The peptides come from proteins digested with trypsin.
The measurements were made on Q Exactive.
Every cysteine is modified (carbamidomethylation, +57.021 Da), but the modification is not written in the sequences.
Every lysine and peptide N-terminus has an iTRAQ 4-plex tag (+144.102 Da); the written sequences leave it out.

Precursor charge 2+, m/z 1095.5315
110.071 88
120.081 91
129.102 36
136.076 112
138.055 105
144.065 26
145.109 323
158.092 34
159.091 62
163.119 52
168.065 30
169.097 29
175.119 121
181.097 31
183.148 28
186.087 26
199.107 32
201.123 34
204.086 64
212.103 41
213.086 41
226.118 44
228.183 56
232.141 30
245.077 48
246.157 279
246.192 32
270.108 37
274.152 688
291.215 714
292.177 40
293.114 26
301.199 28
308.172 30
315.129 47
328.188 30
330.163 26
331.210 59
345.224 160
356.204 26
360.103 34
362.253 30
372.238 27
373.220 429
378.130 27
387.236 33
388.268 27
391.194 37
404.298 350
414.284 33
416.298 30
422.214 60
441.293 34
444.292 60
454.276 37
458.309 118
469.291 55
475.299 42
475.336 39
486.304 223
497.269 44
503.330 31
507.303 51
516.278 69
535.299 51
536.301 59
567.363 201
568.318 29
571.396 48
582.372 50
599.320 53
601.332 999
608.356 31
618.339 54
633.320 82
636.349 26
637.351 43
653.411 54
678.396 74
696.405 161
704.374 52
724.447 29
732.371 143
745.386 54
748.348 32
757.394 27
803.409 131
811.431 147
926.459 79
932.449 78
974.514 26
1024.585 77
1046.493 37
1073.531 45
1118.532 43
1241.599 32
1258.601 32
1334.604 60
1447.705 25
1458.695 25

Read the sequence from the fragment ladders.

The neutral mass calculated from the precursor m/z 1095.5315 and charge 2+ is 2189.048 Da.

y ions read from the C-terminal end; the starting point is water plus a proton (19.018):
y1 291.215: +272.197 = K(+144.10)
y2 404.298: +113.083 = L/I
y3 567.363: +163.065 = Y
y4 696.405: +129.042 = E
y5 811.431: +115.026 = D
y6 926.459: +115.028 = D
y7 1073.531: +147.072 = F
y9 1258.601: +185.070 = a gap, perhaps A + N, or G + Q
y11 1458.695: +200.094 = a gap, perhaps A + E
From the last y ion to the intact peptide (MH+): 731.36 = residues left unassigned

b ions read from the N-terminal end; the starting point is a proton (1.007):
b1 274.152: +273.145 = E with the terminal +144.10
b2 373.220: +99.068 = V
b3 486.304: +113.084 = L/I
b4 601.332: +115.028 = D
b5 732.371: +131.039 = M
b6 803.409: +71.038 = A
b7 932.449: +129.040 = E
b8 1046.493: +114.044 = N

b 1046.493 plus y 1073.531 differs from the neutral mass plus two protons by 71.04 = A

Matched peptide: EVLDMAENAFDDEYLK. Calculated mass: 2189.044 Da. The steps do not tell L from I, so the letters chosen there are not shown by the ladders.

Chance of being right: 0.99
Peaks accounted for: 601.332 = b4, 291.215 = y1, 274.152 = b1, 373.220 = b2, 404.298 = y2, 145.109 = intact tag, 246.157 = a1, 486.304 = b3, 567.363 = y3, 696.405 = y4, 345.224 = a2, 811.431 = y5, 732.371 = b5, 803.409 = b6, 458.309 = a3, 136.076 = immonium Y, 120.081 = immonium F, 926.459 = y6, 932.449 = b7, 678.396 = y4-H2O, 704.374 = a5, 245.077 = int DE, 315.129 = int AEN, 1073.531 = y7, 1046.493 = b8, 158.092 = int NA-CO, 360.103 = int DDE, 1258.601 = y9, 328.188 = int VLD, 378.130 = int FDD, 293.114 = int EY, 186.087 = int NA, 1458.695 = y11